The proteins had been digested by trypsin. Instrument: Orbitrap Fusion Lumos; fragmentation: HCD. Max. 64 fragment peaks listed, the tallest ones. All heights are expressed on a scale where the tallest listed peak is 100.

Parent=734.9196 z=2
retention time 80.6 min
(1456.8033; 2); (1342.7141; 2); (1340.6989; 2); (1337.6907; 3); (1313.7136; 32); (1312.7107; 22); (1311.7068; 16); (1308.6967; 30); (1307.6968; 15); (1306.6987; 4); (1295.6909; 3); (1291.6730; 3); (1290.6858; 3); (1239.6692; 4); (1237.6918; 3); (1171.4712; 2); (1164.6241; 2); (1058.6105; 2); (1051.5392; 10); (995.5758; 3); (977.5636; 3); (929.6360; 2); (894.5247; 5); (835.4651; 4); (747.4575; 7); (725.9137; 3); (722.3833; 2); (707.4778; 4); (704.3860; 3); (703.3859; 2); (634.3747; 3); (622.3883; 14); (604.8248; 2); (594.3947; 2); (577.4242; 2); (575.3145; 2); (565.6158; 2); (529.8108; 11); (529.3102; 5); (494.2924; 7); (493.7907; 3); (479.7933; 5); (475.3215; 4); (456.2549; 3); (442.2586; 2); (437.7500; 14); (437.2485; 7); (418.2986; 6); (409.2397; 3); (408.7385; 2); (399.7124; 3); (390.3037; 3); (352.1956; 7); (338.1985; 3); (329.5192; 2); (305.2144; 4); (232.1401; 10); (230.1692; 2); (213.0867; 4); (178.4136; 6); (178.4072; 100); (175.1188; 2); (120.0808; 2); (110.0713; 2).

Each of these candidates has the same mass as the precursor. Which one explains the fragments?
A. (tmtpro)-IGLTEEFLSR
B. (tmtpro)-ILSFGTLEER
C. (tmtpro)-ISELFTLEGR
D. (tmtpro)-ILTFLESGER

Option C.

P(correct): 99%
Explained peaks:
- 175.1188: y1 +R
- 232.1401: y2 +G
- 575.3145: y5 +TLE
- 722.3833: y6 +F
- 835.4651: y7 +L
- 1051.5392: y9 +SE
- 418.2986: b1 +(tmtpro)-I
- 634.3747: b3 +SE
- 747.4575: b4 +L
- 894.5247: b5 +F
- 995.5758: b6 +T
- 1237.6918: b8 +LE
- 456.2549: y4-18
- 977.5636: b6-18
- 390.3037: a1
- 725.9137: p-18(2+)
- 120.0808: Imm-F
- 305.2144: tag ion